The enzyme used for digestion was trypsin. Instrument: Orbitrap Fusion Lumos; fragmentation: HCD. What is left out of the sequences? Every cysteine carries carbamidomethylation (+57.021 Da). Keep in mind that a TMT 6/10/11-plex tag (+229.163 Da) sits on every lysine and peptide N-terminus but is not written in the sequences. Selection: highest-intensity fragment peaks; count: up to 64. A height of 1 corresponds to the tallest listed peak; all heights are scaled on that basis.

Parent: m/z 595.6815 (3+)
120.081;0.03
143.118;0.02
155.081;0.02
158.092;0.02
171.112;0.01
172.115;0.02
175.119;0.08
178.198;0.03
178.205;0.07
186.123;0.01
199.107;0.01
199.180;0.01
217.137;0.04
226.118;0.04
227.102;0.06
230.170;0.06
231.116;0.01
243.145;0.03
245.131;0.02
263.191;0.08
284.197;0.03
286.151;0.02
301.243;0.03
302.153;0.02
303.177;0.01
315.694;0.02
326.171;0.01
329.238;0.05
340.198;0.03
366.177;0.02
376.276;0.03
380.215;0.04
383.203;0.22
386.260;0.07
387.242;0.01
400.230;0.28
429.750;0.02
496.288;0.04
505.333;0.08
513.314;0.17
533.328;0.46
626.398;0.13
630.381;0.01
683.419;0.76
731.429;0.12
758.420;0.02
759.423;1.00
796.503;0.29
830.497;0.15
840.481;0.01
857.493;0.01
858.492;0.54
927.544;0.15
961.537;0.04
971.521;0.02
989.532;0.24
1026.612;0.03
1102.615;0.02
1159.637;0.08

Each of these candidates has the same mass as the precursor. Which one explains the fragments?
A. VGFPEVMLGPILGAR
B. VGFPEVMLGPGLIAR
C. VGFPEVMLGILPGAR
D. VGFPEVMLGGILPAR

C = VGFPEVMLGILPGAR. Ion types: b and y; matched: 16 for A, 15 for B, 18 for C and 15 for D.

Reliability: 99%
Fragment assignments: 120.08 [immonium F], 143.12 [int. LG-CO], 155.08 [int. PG], 158.09 [y1-NH3], 171.11 [int. LG], 175.12 [y1], 199.11 [int. PE-CO], 217.14 [int. ML-CO], 226.12 [int. PGA], 227.10 [int. PE], 230.17 [tag ion], 231.12 [int. VM], 245.13 [int. ML], 284.20 [int. LGI], 286.15 [y3-NH3], 301.24 [a1], 302.15 [int. MLG], 303.18 [y3], 326.17 [int. PEV], 329.24 [b1], 383.20 [y4-NH3], 386.26 [b2], 400.23 [y4], 496.29 [y5-NH3], 505.33 [a3], 513.31 [y5], 533.33 [b3], 626.40 [y6], 630.38 [b4], 683.42 [y7], 731.43 [a5], 759.42 [b5], 796.50 [y8], 830.50 [a6], 840.48 [b6-H2O], 858.49 [b6], 927.54 [y9], 961.54 [a7], 971.52 [b7-H2O], 989.53 [b7], 1026.61 [y10], 1102.62 [b8], 1159.64 [b9]